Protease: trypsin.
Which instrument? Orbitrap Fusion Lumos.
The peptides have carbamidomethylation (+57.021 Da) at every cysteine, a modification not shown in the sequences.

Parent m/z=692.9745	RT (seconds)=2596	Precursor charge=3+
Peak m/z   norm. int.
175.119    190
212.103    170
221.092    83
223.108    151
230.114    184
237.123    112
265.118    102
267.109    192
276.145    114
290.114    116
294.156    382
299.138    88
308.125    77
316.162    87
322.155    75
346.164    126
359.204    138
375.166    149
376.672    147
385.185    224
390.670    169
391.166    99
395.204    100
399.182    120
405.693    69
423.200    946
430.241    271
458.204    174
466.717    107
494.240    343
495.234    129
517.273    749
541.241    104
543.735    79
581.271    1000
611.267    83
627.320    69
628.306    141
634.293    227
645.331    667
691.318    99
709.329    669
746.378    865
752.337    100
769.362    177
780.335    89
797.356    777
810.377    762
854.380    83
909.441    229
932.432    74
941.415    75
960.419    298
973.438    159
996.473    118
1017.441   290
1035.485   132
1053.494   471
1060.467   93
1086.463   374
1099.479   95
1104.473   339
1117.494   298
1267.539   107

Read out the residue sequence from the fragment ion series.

Since the precursor at m/z 692.9745 has charge 3+, its neutral mass is 2075.902 Da.

The y ions, taken from the C-terminus, build up from water plus a proton (19.018):
y1 175.119: +156.101 = R
y2 322.155: +147.036 = M(+15.99)
y4 494.240: +172.085 = tentatively A + T, order unknown
y5 581.271: +87.031 = S
y6 709.329: +128.058 = Q
y7 810.377: +101.048 = T
y8 973.438: +163.061 = Y
y9 1060.467: +87.029 = S
y10 1117.494: +57.027 = G
Beyond the last y ion, up to the whole peptide (MH+): 959.41 = residues not identified by this step

b series, read from the N-terminus, beginning at a proton (1.007):
b? 294.156: +293.149 = tentatively H + R, order unknown
b? 423.200: +129.044 = E
b? 634.293: +211.093 = tentatively N + P, order unknown
b? 797.356: +163.063 = Y
b? 960.419: +163.063 = Y
b? 1017.441: +57.022 = G
b? 1104.473: +87.032 = S
b? 1267.539: +163.066 = Y

The steps fix [293.149]E[211.093]YYGSYTQS[172.085]M[+15.9949]R, where a mass stands for residues that they leave open.

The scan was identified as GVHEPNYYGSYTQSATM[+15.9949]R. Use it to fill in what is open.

GVH accounts for the 293.149 gap (calc. 293.149).
PN accounts for the 211.093 gap (calc. 211.096).
AT accounts for the 172.085 gap (calc. 172.085).
The whole peptide comes to 2075.901 Da, against 2075.902 measured.

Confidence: 99%
Identified fragments:
581.271 → y5
423.200 → b4
746.378 → y7-CH4SO
797.356 → b7
810.377 → y7
517.273 → y5-CH4SO
709.329 → y6
645.331 → y6-CH4SO
1053.494 → y10-CH4SO
294.156 → b3
1086.463 → b10-H2O
494.240 → y4
1104.473 → b10
960.419 → b8
1117.494 → y10
1017.441 → b9
430.241 → y4-CH4SO
909.441 → y8-CH4SO
634.293 → b6
267.109 → internal HE
175.119 → y1
230.114 → internal TQ
769.362 → a7
212.103 → b4(2+)
390.670 → b7-NH3(2+)
973.438 → y8
375.166 → internal PNY
359.204 → y3-CH4SO
346.164 → y6-H2O(2+)
399.182 → b7(2+)
996.473 → y9-CH4SO
290.114 → internal YGS-H2O
276.145 → b3-H2O
237.123 → internal YT-CO
1267.539 → b11
265.118 → internal YT
395.204 → a4
691.318 → y6-H2O
1099.479 → y10-H2O
1060.467 → y9
780.335 → b7-NH3
221.092 → internal YG
543.735 → b10-H2O(2+)
308.125 → internal YGS
322.155 → y2
405.693 → y7(2+)